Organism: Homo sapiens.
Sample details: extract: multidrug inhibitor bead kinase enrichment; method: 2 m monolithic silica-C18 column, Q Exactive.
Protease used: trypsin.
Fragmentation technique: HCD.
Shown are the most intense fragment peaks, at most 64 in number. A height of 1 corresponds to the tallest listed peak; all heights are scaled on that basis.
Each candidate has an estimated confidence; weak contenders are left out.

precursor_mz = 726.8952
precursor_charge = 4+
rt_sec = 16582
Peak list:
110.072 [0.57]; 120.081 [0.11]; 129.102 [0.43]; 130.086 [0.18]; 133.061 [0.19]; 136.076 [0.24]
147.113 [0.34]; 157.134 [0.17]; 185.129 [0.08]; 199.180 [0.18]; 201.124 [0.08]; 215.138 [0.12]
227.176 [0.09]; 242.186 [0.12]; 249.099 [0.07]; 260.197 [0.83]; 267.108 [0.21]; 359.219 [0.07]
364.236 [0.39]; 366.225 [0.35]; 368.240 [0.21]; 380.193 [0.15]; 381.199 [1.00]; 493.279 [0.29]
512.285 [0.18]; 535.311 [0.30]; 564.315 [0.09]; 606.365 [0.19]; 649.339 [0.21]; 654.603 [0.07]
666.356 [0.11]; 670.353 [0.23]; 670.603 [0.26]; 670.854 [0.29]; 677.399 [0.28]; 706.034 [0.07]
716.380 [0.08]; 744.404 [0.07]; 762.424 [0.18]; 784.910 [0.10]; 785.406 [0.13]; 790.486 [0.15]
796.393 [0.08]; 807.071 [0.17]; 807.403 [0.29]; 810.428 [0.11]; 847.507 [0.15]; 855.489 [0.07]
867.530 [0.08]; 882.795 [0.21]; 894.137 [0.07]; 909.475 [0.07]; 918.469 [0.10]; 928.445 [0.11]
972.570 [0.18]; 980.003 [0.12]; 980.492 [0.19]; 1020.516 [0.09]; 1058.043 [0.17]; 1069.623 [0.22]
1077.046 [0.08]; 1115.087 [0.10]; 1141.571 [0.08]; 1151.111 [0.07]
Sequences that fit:
- ILHEIALGVNYLHNM[+15.9949]TPPLLHHDLK (prob. 99%)
PTMs: oxidation on M15; Monoisotopic mass: 2903.5480 Da; Precursor error: +1.3 ppm; Protein match: Receptor-interacting serine/threonine-protein kinase 2 (RIPK2, O43353); Position in protein: 124-148; Species: Homo sapiens; Residues the ladder does not order: N10-L12, N14-T16, P18-L19, H22-D23
Explained peaks:
147.113 → y(1)
260.197 → y(2)
512.285 → y(4)
649.339 → y(5)
762.424 → y(6)
972.570 → y(8)
1069.623 → y(9)
535.311 → y(9)^2
716.380 → y(12)^2
784.910 → y(13)^2
980.003 → y(16)^2
1058.043 → y(18)^2
670.353 → y(23)^4
227.176 → b(2)
364.236 → b(3)
493.279 → b(4)
606.365 → b(5)
677.399 → b(6)
790.486 → b(7)
847.507 → b(8)
918.469 → b(16)^2
129.102 → y(1)-H2O
130.086 → y(1)-NH3
242.186 → y(2)-H2O
744.404 → y(6)-H2O
1020.516 → y(17)-H2O^2
1141.571 → y(20)-NH3^2
909.475 → b(16)-H2O^2
199.180 → a(2)
157.134 → IA-CO internal
185.129 → IA internal
249.099 → HE-H2O internal
267.108 → HE internal
380.193 → LHE internal
110.072 → immonium H
136.076 → immonium Y
670.603 → y(23)^4 M+1
670.854 → y(23)^4 M+2
785.406 → y(13)^2 M+1